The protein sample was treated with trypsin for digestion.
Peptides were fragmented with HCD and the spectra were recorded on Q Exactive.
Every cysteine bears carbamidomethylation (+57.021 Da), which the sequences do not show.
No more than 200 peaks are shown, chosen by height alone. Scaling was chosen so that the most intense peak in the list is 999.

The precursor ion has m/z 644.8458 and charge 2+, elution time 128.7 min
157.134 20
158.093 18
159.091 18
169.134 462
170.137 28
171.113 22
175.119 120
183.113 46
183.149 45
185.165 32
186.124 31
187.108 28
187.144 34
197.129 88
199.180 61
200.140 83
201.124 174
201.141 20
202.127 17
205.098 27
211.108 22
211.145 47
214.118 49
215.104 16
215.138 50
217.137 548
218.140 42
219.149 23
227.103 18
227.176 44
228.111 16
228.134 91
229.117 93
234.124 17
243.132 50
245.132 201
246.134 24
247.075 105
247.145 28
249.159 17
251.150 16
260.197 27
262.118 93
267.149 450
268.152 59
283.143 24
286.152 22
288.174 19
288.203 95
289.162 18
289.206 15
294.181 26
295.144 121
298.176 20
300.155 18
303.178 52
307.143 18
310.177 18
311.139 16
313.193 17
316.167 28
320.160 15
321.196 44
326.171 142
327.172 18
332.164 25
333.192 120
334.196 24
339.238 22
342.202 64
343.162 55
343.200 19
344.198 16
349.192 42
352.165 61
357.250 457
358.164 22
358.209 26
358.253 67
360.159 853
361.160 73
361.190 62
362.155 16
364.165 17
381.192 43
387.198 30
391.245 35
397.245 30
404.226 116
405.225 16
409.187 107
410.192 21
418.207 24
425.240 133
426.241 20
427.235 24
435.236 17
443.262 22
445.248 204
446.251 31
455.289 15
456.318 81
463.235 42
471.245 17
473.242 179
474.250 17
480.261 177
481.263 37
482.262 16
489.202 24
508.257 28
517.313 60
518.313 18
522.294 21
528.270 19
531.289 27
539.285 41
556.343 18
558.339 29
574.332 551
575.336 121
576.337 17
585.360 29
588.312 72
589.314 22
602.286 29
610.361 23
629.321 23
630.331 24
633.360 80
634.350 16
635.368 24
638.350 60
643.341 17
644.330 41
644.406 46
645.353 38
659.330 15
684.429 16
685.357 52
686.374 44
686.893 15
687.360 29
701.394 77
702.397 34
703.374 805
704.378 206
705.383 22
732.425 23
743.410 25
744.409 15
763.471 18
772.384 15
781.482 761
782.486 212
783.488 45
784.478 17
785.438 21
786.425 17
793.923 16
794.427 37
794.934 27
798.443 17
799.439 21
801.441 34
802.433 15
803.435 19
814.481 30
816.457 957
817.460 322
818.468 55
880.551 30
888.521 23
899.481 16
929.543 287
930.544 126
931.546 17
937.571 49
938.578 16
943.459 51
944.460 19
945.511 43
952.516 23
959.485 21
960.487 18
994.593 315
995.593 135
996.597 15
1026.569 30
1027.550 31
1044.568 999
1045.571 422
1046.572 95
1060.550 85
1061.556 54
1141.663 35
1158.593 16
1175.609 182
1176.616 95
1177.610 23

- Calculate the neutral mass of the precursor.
  Subtract 1.00728 from the m/z and multiply the result by 2: 1287.677 Da.

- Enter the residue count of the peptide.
  The peptide is 12 residues long.

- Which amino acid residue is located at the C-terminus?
  Arginine, written R.

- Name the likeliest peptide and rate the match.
  IMDIIEGITGAR (fairly high)

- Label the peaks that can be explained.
  158.09 [y1-17], 171.11 [GI internal], 175.12 [y1], 187.14 [IT-28 internal], 197.13 [IT-18 internal], 199.18 [II-28 internal], 201.12 [DI-28 internal], 202.13 [DI-28 internal+i], 215.14 [IT internal], 217.14 [a2], 218.14 [a2+i], 227.18 [II internal], 229.12 [DI internal], 243.13 [IE internal], 245.13 [b2], 246.13 [b2+i], 247.08 [MD internal], 286.15 [y3-17], 300.16 [IEG internal], 303.18 [y3], 332.16 [a3], 342.20 [DII internal], 343.20 [ITGA internal], 360.16 [b3], 361.16 [b3+i], 387.20 [y4-17], 404.23 [y4], 445.25 [a4], 446.25 [a4+i], 471.25 [DIIE internal], 473.24 [b4], 474.25 [b4+i], 517.31 [y5], 518.31 [y5+i], 574.33 [y6], 575.34 [y6+i], 576.34 [y6+2i], 588.31 [y11^2], 685.36 [y7-18], 703.37 [y7], 704.38 [y7+i], 705.38 [y7+2i], 772.38 [b7], 798.44 [y8-18], 799.44 [y8-17], 816.46 [y8], 817.46 [y8+i], 818.47 [y8+2i], 929.54 [y9], 930.54 [y9+i], 931.55 [y9+2i], 1027.55 [y10-17], 1044.57 [y10], 1045.57 [y10+i], 1046.57 [y10+2i], 1158.59 [y11-17], 1175.61 [y11], 1176.62 [y11+i], 1177.61 [y11+2i]